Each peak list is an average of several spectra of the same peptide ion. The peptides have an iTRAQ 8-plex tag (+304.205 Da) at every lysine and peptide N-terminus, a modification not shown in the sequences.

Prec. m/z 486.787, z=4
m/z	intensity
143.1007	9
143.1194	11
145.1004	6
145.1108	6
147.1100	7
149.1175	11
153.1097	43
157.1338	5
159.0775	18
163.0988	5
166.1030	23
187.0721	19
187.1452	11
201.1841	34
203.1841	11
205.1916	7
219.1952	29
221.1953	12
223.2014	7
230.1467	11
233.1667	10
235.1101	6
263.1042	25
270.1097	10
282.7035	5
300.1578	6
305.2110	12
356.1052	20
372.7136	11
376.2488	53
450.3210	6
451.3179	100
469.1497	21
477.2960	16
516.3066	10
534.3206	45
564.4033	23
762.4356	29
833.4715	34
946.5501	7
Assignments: 451.3179 y1 +K | 564.4033 y2 +I | 282.7035 y2(2+) | 376.2488 b1 +A | 477.2960 b2 +T | 534.3206 b3 +G | 762.4356 b5 +LD | 833.4715 b6 +A | 946.5501 b7 +L | 516.3066 b3-18 | 159.0775 internal TG | 187.0721 internal DA | 235.1101 internal FD-28 | 263.1042 internal FD | 300.1578 internal LDA | 305.2110 cleaved tag
Putative peptide: ATGLDALFDATIK, very high, 99%
Formula: C74[13C]14H146N20[15N]2O26; Matched intensity: 56%; Cleavages seen: 8 of 12; Stretches of unproven order: L4-D5, F8-T11

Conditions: The sample was taken from Escherichia coli. Fragmentation was carried out by HCD.